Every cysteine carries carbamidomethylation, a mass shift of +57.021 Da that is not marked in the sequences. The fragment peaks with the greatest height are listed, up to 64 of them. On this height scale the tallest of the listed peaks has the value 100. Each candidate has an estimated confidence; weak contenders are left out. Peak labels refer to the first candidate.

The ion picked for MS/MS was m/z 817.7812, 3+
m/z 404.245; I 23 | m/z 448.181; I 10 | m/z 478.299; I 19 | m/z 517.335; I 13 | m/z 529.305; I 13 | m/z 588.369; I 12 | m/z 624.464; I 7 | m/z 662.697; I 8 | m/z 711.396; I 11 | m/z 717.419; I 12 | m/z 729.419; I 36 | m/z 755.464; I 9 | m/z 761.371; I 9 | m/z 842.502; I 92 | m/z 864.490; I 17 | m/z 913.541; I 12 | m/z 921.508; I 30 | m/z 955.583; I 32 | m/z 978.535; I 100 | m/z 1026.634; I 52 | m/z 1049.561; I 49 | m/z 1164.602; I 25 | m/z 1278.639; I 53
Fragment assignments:
404.25,y4
517.34,y5 +L
588.37,y6 +A
717.42,y7 +E
864.49,y8 +F
921.51,y9 +G
978.54,y10 +G
1049.56,y11 +A
1164.60,y12 +D
1278.64,y13 +N
529.31,b5
729.42,b7 +SL
842.50,b8 +I
955.58,b9 +L
478.30,b9^2
1026.63,b10 +A
711.40,b7-18
First choice: LSAKESLILAFNDAGGFEALVTGK 99%
Elemental formula: C111H179N27O35
Calculated mass: 2450.3057 Da
Mass error: +6.6 ppm
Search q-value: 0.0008
Order not fixed by the main ion series: L1-E5, S6-L7, V21-K24

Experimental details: Species: Arabidopsis thaliana. The sample: strain: Col-0; time: 2.5 weeks growth; medium: soil, 16 hour photoperiod. Digestion enzyme: trypsin. Measured on Q Exactive.